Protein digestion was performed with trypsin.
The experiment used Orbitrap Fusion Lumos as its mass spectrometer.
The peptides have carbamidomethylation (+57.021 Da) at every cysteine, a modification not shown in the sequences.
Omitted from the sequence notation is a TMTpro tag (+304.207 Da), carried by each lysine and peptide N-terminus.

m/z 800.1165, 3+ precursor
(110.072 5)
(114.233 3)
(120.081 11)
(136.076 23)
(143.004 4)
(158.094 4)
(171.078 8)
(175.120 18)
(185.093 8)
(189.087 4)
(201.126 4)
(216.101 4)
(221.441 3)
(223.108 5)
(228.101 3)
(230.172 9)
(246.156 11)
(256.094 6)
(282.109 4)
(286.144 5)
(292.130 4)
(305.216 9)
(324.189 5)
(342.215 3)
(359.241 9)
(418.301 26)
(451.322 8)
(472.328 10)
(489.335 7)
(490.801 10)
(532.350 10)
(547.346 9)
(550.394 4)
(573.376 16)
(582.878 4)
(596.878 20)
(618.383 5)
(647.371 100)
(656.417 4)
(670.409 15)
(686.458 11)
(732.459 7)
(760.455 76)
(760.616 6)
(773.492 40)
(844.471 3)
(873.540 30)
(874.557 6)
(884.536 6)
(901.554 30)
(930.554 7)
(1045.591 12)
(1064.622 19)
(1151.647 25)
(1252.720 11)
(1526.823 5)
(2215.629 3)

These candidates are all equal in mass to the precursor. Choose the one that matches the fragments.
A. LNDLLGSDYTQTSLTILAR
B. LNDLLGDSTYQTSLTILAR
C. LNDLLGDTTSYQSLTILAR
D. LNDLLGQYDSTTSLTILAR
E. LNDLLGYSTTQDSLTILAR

C, LNDLLGDTTSYQSLTILAR.

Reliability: 99%
Peak assignments: 136.076 [Imm-Y] | 158.094 [y1-NH3] | 171.078 [internal-TS-H2O] | 175.120 [y1] | 189.087 [internal-TS] | 201.126 [internal-SL] | 216.101 [internal-QS] | 246.156 [y2] | 286.144 [internal-LGD] | 292.130 [internal-YQ] | 305.216 [intact tag] | 342.215 [y3-NH3] | 359.241 [y3] | 418.301 [b1] | 472.328 [y4] | 532.350 [b2] | 573.376 [y5] | 647.371 [b3] | 686.458 [y6] | 732.459 [a4] | 760.455 [b4] | 773.492 [y7] | 873.540 [b5] | 884.536 [y8-NH3] | 901.554 [y8] | 930.554 [b6] | 1045.591 [b7] | 1064.622 [y9] | 1151.647 [y10]